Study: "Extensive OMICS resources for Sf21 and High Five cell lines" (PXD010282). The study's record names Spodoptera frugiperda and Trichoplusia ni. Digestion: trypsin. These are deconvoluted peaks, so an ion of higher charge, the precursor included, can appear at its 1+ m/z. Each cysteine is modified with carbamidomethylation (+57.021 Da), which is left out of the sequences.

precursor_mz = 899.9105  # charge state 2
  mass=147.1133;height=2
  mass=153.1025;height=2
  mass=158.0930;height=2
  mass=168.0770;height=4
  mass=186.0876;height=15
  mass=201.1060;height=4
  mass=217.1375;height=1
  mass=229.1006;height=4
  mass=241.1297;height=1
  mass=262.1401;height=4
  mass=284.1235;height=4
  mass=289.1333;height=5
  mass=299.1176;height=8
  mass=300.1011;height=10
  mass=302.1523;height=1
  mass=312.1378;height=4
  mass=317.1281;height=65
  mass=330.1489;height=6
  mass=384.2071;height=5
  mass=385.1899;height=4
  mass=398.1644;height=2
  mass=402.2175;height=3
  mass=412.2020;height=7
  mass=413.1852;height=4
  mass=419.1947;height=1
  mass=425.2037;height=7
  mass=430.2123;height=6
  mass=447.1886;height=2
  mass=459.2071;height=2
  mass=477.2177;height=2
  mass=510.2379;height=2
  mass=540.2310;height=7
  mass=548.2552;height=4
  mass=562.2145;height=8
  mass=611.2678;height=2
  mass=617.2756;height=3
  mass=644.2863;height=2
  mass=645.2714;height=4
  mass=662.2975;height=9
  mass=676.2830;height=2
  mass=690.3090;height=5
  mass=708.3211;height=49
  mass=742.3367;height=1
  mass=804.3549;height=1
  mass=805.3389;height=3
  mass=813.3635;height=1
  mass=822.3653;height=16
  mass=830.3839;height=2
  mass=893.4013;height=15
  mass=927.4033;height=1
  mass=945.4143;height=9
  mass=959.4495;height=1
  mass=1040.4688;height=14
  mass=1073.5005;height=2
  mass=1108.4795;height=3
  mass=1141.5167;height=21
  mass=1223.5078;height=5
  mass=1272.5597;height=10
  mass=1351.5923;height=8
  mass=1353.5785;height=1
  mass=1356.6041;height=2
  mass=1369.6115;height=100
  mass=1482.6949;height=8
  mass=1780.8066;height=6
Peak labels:
147.11	y(1)
158.09	a(2)
168.08	b(2)-H2O
186.09	b(2)
201.11	int PM-CO
229.10	int PM
262.14	y(2)
284.12	int PAD
289.13	a(3)
299.12	b(3)-H2O
300.10	b(3)-NH3
302.15	int GML
312.14	int PMT-H2O
317.13	b(3)
330.15	int PMT
398.16	int NPAD
402.22	a(4)
412.20	b(4)-H2O
413.19	b(4)-NH3
425.20	y(3)
430.21	b(4)
447.19	int PADY
477.22	int PMTF
510.24	b(5)-NH3
540.23	y(4)
548.26	int PMTFA
562.21	int PADYD
611.27	y(5)
662.30	int PMTFAN
690.31	y(6)-H2O
708.32	y(6)
804.35	y(7)-H2O
805.34	y(7)-NH3
822.37	y(7)
893.40	y(8)
959.45	b(9)-H2O
1040.47	y(9)
1073.50	b(10)-H2O
1141.52	y(10)
1272.56	y(11)
1351.59	y(12)-H2O
1356.60	b(13)-H2O
1369.61	y(12)
1482.69	y(13)
Best hit: QGMLPMTFANPADYDK, probability 0.99
Modified residues: none
Formula: C79H119N19O25S2
Calculated monoisotopic mass: 1797.8066 Da
Precursor error: -0.1 ppm
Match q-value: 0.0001
Source protein: Aconitate hydratase, mitochondrial (LOC113494725, A0A7E5VL02)
Position in protein: 708-723
Neutral mass: 1797.806 Da
Order not shown by the fragments: Q1-G2